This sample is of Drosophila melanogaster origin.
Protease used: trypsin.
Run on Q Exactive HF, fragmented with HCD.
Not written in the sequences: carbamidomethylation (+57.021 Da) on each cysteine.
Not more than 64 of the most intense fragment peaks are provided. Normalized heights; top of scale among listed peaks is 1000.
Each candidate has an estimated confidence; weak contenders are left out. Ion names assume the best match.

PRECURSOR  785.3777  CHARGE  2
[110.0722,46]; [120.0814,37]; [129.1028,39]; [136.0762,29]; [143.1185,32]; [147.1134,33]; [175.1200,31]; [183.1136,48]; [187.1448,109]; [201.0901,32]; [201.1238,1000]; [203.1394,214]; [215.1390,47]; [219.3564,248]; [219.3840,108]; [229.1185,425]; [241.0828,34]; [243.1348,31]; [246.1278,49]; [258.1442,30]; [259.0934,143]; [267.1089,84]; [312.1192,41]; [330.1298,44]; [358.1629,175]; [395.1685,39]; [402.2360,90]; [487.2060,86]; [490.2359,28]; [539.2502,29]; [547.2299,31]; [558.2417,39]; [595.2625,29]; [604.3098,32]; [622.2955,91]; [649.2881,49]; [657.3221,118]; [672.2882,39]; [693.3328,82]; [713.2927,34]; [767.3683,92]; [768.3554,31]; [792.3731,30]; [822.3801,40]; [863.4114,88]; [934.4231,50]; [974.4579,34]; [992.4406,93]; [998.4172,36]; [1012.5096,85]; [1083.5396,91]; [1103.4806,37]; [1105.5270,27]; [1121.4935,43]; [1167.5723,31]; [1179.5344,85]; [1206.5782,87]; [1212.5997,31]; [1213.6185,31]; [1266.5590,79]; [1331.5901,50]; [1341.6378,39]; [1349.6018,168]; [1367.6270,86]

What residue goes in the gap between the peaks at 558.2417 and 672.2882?
The difference is 114.0465, which corresponds to asparagine (N), residue mass 114.0429.

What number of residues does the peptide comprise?
14 amino acid residues.

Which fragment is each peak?
203.1394 [y2]; 657.3221 [y6]; 1012.5096 [y9]; 1083.5396 [y10]; 1212.5997 [y11]; 1341.6378 [y12]; 229.1185 [b2]; 358.1629 [b3]; 487.2060 [b4]; 558.2417 [b5]; 672.2882 [b6]; 1179.5344 [b10]; 1266.5590 [b11]; 1367.6270 [b12]; 767.3683 [b7-H2O]; 768.3554 [b7-NH3]; 1349.6018 [b12-H2O]; 201.1238 [a2]; 187.1448 [TL-CO internal]; 215.1390 [TL internal]; 241.0828 [EE-H2O internal]; 243.1348 [LE internal]; 259.0934 [EE internal]; 267.1089 [HE internal]; 312.1192 [EEA-H2O internal]; 330.1298 [EEA internal]; 395.1685 [QHE internal]; 110.0722 [immonium H]

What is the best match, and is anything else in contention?
DLEEANIQHESTLA, probability 0.99

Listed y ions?
y2, y6, y9, y10, y11 and y12.

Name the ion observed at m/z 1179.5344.
For m/z 1179.5344, the assignment is b10: the first 10 residues (DLEEANIQHE), charge 1+.